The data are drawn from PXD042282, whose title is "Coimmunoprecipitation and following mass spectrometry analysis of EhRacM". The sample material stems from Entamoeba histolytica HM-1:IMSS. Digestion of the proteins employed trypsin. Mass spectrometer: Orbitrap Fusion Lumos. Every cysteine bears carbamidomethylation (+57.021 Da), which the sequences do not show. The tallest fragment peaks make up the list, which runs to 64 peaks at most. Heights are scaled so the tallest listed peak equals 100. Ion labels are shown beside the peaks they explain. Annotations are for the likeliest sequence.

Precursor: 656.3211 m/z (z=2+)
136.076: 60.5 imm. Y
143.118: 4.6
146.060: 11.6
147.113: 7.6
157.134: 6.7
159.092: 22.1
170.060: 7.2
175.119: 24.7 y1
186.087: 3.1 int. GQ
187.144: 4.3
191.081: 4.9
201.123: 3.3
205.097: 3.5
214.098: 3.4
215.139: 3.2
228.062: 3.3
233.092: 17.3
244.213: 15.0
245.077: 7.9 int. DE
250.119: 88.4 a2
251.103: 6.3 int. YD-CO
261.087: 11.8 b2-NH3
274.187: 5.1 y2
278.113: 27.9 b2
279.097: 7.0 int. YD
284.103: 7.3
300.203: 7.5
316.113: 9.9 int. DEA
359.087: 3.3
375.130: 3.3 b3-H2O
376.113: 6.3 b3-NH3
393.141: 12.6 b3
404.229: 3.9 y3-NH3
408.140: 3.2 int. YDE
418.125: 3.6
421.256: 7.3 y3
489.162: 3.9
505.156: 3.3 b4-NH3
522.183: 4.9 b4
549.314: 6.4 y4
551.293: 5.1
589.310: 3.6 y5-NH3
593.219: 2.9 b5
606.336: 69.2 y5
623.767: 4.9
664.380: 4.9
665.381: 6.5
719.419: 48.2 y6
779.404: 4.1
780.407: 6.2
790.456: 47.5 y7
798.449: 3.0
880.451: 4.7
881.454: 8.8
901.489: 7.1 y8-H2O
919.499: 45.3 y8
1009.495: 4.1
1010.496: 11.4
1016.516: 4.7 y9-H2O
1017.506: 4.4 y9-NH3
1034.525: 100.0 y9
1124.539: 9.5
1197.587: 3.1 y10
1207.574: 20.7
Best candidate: NYDEALGQFVR [99%]
Modifications: none | Monoisotopic mass: 1310.6255 Da | Precursor mass error: +1.6 ppm | Explained intensity: 73% | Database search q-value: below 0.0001 | Source protein: Heat shock protein 70, putative (EHI_197860, C4M8K8) | Position in protein: 234-244 | Residues whose order the peaks leave open: none